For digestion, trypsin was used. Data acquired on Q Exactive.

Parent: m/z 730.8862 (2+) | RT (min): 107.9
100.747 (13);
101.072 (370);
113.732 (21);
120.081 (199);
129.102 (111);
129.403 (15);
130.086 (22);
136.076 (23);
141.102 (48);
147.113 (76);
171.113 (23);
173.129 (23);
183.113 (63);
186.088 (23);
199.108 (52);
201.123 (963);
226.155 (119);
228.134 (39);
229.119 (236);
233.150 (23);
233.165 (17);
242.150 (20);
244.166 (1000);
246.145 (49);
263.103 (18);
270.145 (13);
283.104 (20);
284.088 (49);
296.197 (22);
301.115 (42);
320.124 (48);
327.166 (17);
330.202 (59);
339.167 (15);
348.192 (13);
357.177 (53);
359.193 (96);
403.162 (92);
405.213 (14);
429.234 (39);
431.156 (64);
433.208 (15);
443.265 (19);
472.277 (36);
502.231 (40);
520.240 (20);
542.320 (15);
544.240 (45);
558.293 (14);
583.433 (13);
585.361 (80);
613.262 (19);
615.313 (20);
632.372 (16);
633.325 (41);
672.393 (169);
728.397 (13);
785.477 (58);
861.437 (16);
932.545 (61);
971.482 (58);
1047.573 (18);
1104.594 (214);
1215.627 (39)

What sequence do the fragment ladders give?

For the precursor at m/z 730.8862 in charge state 2+, the neutral mass is 1459.758 Da.

From a start of water plus a proton (19.018), the y ions read from the C-terminal end:
y1 147.113: +128.095 = K
y2 244.166: +97.053 = P
y3 359.193: +115.027 = D
y4 472.277: +113.084 = L/I
y5 585.361: +113.084 = L/I
y6 672.393: +87.032 = S
y7 785.477: +113.084 = L/I
y8 932.545: +147.068 = F
y9 1047.573: +115.028 = D
y10 1104.594: +57.021 = G
From: last y ion; to: whole peptide (MH+); difference: 356.17 = a gap, left open

Here is the b series, read from the N-terminus and starting from a proton (1.007):
b2 229.119: +228.112 = perhaps D + L/I, or E + V, or M + P (order unknown)
b3 357.177: +128.058 = Q

These singly charged ions give only part of the sequence: <gap 228.112>QGDFLSLLDPK. I and L are not distinguished.

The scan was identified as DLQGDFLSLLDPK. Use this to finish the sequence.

228.112: DL, 228.111 by calculation
Its calculated mass is 1459.756 Da, and the precursor gives 1459.758.

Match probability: 99%
Interpreted peaks:
147.113 y1
244.166 y2
359.193 y3
472.277 y4
585.361 y5
672.393 y6
785.477 y7
932.545 y8
1047.573 y9
1104.594 y10
229.119 b2
357.177 b3
129.102 y1-H2O
130.086 y1-NH3
226.155 y2-H2O
1215.627 y11-NH3
339.167 b3-H2O
971.482 b9-H2O
201.123 a2
186.088 int. QG
242.150 int. LQ
263.103 int. DF
301.115 int. QGD
320.124 int. GDF
348.192 int. FLS
429.234 int. SLLD
433.208 int. GDFL
101.072 immonium Q
120.081 immonium F